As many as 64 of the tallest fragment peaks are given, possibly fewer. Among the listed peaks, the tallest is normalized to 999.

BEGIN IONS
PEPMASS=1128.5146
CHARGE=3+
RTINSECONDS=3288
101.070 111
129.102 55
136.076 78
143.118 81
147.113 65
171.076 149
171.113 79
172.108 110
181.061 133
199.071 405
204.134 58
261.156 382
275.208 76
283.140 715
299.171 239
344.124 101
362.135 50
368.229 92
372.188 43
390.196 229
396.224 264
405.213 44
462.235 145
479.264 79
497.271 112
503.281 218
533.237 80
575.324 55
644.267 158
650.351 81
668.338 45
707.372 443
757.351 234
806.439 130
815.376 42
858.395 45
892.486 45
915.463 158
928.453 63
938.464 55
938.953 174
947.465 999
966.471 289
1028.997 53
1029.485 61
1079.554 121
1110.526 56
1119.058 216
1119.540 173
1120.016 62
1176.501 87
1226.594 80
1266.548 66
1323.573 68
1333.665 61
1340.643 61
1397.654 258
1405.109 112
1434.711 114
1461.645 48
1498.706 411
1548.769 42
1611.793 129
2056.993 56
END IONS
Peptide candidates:
1. AVQYLYNSGSEYTFMDNETYDQFNLDKK (0.90)
Elemental formula: C151H215N35O52S | Calculated mass: 3382.4976 Da | Mass error: +7.2 ppm | Explained intensity: 14% | Backbone bonds with an ion: 10 of 27 | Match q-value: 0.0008 | Protein: Elongation factor P (efp, A0ABT6TEU2) | Position in protein: 69-96 | Measured neutral mass: 3382.522 Da | Stretches of unproven order: A1-V2, S8-M15, D16-D21, Q22-D26
Annotated peaks:
  101.07 imm(Q)
  129.10 y1-18
  136.08 imm(Y)
  143.12 a2
  147.11 y1
  171.11 b2
  275.21 y2
  299.17 b3
  462.24 b4
  575.32 b5
  815.38 y13^2
  892.49 y7
  1266.55 y21^2
  1323.57 y22^2
  1405.11 y23^2
  1461.65 y24^2

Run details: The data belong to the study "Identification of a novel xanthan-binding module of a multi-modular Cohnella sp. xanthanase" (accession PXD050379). The material is from Cohnella sp. Digestion was done with trypsin. Fragmentation by HCD; spectra measured on Q Exactive HF.